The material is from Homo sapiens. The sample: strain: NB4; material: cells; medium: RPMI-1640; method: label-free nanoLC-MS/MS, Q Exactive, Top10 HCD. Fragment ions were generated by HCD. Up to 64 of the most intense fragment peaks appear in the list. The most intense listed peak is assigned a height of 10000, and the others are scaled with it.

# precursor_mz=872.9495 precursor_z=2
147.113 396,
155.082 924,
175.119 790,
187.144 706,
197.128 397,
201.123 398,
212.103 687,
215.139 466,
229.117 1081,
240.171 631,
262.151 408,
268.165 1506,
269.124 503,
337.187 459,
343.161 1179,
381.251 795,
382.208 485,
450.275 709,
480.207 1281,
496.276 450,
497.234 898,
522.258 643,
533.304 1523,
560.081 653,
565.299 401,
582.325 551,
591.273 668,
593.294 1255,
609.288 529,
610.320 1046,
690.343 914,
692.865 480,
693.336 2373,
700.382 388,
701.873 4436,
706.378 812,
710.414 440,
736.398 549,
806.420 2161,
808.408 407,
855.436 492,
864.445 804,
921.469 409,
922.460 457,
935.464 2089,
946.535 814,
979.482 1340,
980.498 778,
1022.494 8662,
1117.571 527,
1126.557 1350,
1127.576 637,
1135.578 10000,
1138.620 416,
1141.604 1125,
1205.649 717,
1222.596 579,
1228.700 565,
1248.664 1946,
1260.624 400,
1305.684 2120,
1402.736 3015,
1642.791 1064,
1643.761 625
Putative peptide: LDNPGILSELC(cam)GTLSR (very high, 99%)
Protein's organism: Homo sapiens | Order taken from the database: L1-D2, G12-L14
Labelled peaks: y1 at 175.119, y2 at 262.151, y5 at 533.304, y6 at 693.336, y7 at 806.420, y8 at 935.464, y9 at 1022.494, y10 at 1135.578, y11 at 1248.664, y12 at 1305.684, y13 at 1402.736, y13^2 at 701.873, b2 at 229.117, b3 at 343.161, b5 at 497.234, b6 at 610.320, y10-H2O at 1117.571, y13-H2O^2 at 692.865, b5-NH3 at 480.207, b6-NH3 at 593.294, b7-NH3 at 706.378, b9-H2O at 921.469, b9-NH3 at 922.460, a2 at 201.123, a6 at 582.325, int PG at 155.082, int TL-CO at 187.144, int TL-H2O at 197.128, int NP at 212.103, int TL at 215.139, int PGI at 268.165, int NPG at 269.124, int PGIL at 381.251, int NPGI at 382.208